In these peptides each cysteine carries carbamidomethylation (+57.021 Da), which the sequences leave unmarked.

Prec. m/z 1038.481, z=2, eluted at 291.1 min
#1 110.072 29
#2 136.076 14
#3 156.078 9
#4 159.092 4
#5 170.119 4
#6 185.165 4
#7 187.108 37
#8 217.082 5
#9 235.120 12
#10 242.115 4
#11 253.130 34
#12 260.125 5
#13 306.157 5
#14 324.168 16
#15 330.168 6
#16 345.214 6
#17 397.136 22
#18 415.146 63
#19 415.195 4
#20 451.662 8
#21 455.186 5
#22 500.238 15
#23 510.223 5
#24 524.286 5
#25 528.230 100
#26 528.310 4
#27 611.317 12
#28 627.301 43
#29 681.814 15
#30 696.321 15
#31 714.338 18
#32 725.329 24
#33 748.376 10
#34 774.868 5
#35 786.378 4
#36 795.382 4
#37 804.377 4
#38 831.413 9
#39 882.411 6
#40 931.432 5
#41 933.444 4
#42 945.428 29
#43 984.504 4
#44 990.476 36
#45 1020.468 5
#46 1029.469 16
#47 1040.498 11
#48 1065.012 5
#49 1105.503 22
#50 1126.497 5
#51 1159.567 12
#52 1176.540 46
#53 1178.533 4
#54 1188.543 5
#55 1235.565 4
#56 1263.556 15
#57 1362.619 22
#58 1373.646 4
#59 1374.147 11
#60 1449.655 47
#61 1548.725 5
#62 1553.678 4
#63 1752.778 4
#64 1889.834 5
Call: (-17.03)-QSSELVSWADGGQHSSIHPA (almost certain, 99%)
Backbone bonds with an ion: 13 of 19 | Protein: Nucleoside diphosphate kinase, mitochondrial (NME4, O00746) | Protein positions: 168-187 | Taxon: Homo sapiens | Neutral mass: 2074.947 Da | Order not fixed by the main ion series: Q1-E4, G12-Q13, S16-I17, P19-A20
Fragment ions:
m/z 110.07: immonium H
m/z 159.09: immonium W
m/z 187.11: y2
m/z 217.08: int SE
m/z 235.12: int HP
m/z 306.16: y3-H2O
m/z 324.17: y3
m/z 330.17: int SEL
m/z 397.14: b4-H2O
m/z 415.15: b4
m/z 500.24: a5
m/z 510.22: b5-H2O
m/z 524.29: y5
m/z 528.23: b5
m/z 611.32: y6
m/z 627.30: b6
m/z 681.81: y13^2+
m/z 696.32: b7-H2O
m/z 714.34: b7
m/z 725.33: y14^2+
m/z 748.38: y7
m/z 774.87: y15^2+
m/z 831.41: y16^2+
m/z 882.41: b8-H2O
m/z 933.44: y9
m/z 945.43: b18^2+
m/z 990.48: y10
m/z 1029.47: precursor-H2O^2+
m/z 1105.50: y11
m/z 1176.54: y12
m/z 1362.62: y13
m/z 1449.66: y14
m/z 1548.73: y15
m/z 1752.78: b17
m/z 1889.83: b18

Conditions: The sample was sourced from Homo sapiens. Conditions of this sample: extract: multidrug inhibitor bead kinase enrichment; method: 2 m monolithic silica-C18 column, Q Exactive. The method of fragmentation was HCD.